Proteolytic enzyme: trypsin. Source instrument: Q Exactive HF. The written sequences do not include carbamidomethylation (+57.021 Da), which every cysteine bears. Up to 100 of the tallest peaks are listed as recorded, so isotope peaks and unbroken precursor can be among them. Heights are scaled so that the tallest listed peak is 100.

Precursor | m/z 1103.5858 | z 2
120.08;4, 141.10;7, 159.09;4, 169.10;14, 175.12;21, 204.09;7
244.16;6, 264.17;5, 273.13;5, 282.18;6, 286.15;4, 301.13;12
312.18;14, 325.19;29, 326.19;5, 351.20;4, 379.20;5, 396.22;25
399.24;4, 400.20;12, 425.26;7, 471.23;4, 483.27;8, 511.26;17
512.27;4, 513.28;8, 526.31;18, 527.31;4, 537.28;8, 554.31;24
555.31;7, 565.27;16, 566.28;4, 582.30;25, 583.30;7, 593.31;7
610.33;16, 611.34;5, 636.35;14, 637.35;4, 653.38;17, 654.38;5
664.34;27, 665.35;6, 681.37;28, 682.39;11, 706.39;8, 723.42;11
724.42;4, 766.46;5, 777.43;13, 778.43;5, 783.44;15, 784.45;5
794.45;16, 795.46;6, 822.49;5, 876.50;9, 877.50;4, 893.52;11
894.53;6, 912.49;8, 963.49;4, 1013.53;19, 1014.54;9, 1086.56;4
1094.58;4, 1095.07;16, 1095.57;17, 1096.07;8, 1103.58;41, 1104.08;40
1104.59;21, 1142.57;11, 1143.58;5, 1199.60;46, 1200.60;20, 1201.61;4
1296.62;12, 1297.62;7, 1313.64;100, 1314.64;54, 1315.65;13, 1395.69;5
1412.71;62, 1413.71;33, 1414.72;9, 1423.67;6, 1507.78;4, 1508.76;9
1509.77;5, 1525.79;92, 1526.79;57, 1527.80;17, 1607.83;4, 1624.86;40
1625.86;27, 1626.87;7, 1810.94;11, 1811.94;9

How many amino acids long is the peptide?
Peptide length = 20 residues.

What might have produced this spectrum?
APLNWVLVNGETETGVTLHR - firm, 99%

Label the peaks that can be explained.
141.10 a2, 159.09 W immonium, 169.10 b2, 175.12 y1, 264.17 b3-18, 273.13 int NW-28, 282.18 b3, 286.15 int WV, 301.13 int NW, 312.18 y2, 325.19 int PLN, 326.19 int PLN 13C, 379.20 b4-17, 396.22 b4, 399.24 int WVL, 400.20 int NWV, 425.26 y3, 511.26 int PLNW, 512.27 int PLNW 13C, 513.28 int LNWV, 526.31 y4, 527.31 y4 13C, 554.31 a5, 555.31 a5 13C, 565.27 b5-17, 566.28 b5-17 13C, 582.30 b5, 583.30 b5 13C, 610.33 int PLNWV, 611.34 int PLNWV 13C, 653.38 a6, 654.38 a6 13C, 664.34 b6-17, 665.35 b6-17 13C, 681.37 b6, 723.42 int PLNWVL, 724.42 int PLNWVL 13C, 766.46 a7, 777.43 b7-17, 778.43 b7-17 13C, 783.44 y7, 784.45 y7 13C, 794.45 b7, 795.46 b7 13C, 876.50 b8-17, 877.50 b8-17 13C, 893.52 b8, 894.53 b8 13C, 912.49 y8, 1013.53 y9, 1014.54 y9 13C, 1094.58 precursor-18(2+), 1095.07 precursor-17(2+), 1095.57 precursor-17(2+) 13C, 1096.07 precursor-17(2+) 13C2, 1103.58 precursor(2+), 1104.08 precursor(2+) 13C, 1104.59 precursor(2+) 13C2, 1142.57 y10, 1143.58 y10 13C, 1199.60 y11, 1200.60 y11 13C, 1201.61 y11 13C2, 1296.62 y12-17, 1297.62 y12-17 13C, 1313.64 y12, 1314.64 y12 13C, 1315.65 y12 13C2, 1395.69 y13-17, 1412.71 y13, 1413.71 y13 13C, 1414.72 y13 13C2, 1507.78 y14-18, 1508.76 y14-17, 1509.77 y14-17 13C, 1525.79 y14, 1526.79 y14 13C, 1527.80 y14 13C2, 1607.83 y15-17, 1624.86 y15, 1625.86 y15 13C, 1626.87 y15 13C2, 1810.94 y16, 1811.94 y16 13C

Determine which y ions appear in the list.
y1, y2, y3, y4, y7, y8, y9, y10, y11, y12, y13, y14, y15 and y16.

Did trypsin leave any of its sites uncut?
No, none.

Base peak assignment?
Peak m/z 1313.64 -> y12: the last 12 residues (NGETETGVTLHR), charge 1+.

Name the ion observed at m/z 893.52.
At m/z 893.52 the ion is b8, which denotes the first 8 residues (APLNWVLV), charge 1+.